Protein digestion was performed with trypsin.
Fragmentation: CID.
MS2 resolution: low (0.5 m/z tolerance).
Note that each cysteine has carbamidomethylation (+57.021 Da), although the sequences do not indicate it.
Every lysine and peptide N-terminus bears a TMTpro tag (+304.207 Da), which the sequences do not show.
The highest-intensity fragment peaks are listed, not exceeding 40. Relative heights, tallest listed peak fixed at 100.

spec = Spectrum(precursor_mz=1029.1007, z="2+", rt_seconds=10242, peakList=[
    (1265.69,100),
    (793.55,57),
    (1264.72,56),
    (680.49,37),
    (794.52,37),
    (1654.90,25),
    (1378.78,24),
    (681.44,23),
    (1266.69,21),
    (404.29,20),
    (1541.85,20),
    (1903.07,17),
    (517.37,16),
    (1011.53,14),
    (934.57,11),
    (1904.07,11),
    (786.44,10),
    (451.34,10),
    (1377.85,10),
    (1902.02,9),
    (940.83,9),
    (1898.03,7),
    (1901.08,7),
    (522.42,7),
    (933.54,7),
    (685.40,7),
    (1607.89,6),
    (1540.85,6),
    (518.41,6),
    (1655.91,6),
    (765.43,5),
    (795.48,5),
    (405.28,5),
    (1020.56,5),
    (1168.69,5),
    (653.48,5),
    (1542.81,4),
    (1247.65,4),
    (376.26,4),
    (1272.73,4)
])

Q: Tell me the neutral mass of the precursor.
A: The value is 2056.187 Da, the product of (m/z − 1.00728) and 2.

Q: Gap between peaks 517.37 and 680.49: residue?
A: For a gap of 163.12, the match is tyrosine (Y), with residue mass 163.06.

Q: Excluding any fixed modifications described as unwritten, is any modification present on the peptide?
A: No, none to report.

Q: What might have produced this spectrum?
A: VLYLPSFFTYAK - very high

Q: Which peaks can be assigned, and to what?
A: 793.55 is b4, 1264.72 is y8, 680.49 is b3, 794.52 is b4 iso1, 404.29 is b1, 517.37 is b2, 786.44 is y4, 451.34 is y1, 1377.85 is y9, 522.42 is y2, 933.54 is y5, 685.40 is y3, 1540.85 is y10, 518.41 is b2 iso1, 765.43 is a4, 405.28 is b1 iso1, 1247.65 is y8-NH3, 376.26 is a1

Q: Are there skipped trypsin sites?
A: Zero.

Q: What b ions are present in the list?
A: b1, b2, b3 and b4.